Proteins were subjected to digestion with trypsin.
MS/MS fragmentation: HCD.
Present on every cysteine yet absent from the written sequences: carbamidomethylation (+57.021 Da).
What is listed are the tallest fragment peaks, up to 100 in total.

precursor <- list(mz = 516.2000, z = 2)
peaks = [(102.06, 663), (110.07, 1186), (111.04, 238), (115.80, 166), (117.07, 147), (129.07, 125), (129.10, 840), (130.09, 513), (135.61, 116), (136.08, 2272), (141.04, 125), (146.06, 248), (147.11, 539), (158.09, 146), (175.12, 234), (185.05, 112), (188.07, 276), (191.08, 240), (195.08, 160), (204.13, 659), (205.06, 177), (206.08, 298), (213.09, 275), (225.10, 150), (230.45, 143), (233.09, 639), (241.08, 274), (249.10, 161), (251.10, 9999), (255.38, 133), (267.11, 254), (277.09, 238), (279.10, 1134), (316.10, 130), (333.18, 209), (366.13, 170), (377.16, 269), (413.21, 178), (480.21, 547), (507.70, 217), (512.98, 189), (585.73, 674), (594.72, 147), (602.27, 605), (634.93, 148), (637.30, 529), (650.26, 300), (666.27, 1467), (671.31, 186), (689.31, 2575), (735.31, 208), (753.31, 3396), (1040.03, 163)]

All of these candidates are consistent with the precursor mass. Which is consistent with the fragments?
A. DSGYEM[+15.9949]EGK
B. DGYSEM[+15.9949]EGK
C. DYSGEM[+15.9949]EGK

DYSGEM[+15.9949]EGK, choice C. The b and y ions that match come to 4 for A, 4 for B and 9 for C.

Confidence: 0.99
Annotation: 147.11 = y1; 204.13 = y2; 333.18 = y3; 480.21 = y4; 666.27 = y6; 753.31 = y7; 377.16 = y7^2+; 279.10 = b2; 366.13 = b3; 129.10 = y1-H2O; 130.09 = y1-NH3; 689.31 = y7-CH4SO; 251.10 = a2; 277.09 = internal EM[+15.9949]; 102.06 = imm. E; 136.08 = imm. Y